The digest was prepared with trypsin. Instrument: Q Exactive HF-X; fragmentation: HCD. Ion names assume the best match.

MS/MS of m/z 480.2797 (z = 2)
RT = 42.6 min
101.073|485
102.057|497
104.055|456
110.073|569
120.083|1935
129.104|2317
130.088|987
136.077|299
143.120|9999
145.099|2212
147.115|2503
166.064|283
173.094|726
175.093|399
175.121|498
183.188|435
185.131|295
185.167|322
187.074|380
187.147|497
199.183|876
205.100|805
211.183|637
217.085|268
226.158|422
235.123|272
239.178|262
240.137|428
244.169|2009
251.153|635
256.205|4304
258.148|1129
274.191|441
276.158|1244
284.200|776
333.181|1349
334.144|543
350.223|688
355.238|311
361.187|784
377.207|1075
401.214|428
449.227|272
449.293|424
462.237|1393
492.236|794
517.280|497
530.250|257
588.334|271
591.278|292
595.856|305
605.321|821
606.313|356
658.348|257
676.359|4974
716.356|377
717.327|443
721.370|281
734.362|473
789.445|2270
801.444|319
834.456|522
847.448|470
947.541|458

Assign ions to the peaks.
147.115 (y1 +K), 276.158 (y2 +E), 377.207 (y3 +T), 492.236 (y4 +D), 605.321 (y5 +L), 676.359 (y6 +A), 789.445 (y7 +L), 284.200 (b2 +[Carbamidomethyl]-IL), 355.238 (b3 +A), 129.104 (y1-H2O), 130.088 (y1-NH3), 258.148 (y2-H2O), 658.348 (y6-H2O), 143.120 (a1), 256.205 (a2), 185.131 (internal LA), 217.085 (internal DT), 102.057 (immonium E)

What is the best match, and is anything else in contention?
- [Carbamidomethyl]-ILALDTEK (confidence 0.85)